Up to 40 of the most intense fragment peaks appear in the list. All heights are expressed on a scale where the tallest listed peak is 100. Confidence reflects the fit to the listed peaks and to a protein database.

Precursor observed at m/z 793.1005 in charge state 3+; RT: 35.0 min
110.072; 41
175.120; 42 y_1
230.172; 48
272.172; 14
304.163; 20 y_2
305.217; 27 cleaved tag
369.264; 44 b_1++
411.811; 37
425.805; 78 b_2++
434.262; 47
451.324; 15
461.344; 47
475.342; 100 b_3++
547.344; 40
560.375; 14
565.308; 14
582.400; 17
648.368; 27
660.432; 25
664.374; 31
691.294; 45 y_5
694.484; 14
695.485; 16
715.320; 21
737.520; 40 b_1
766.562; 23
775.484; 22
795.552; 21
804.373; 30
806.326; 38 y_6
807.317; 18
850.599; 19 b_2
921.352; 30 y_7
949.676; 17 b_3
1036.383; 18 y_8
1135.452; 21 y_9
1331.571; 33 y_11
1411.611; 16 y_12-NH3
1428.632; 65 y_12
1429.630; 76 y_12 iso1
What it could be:
- [+304.2071]-K[+304.2071]LVPPVVDDDEEEER	99%
Modified residues: a TMTpro tag on the N-terminus and a TMTpro tag on K1
Bonds covered: 11 of 14
Source protein: Sister chromatid cohesion protein PDS5 homolog B (Pds5b, Q4VA53)
Protein positions: 1316-1330
Neutral mass: 2376.280 Da
Order taken from the database: P5-V6

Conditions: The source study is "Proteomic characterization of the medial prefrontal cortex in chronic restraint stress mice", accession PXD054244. Source species: Mus musculus. Recorded for this sample: material: medial prefrontal cortex. Digested with trypsin. Data acquired on Orbitrap Fusion Lumos.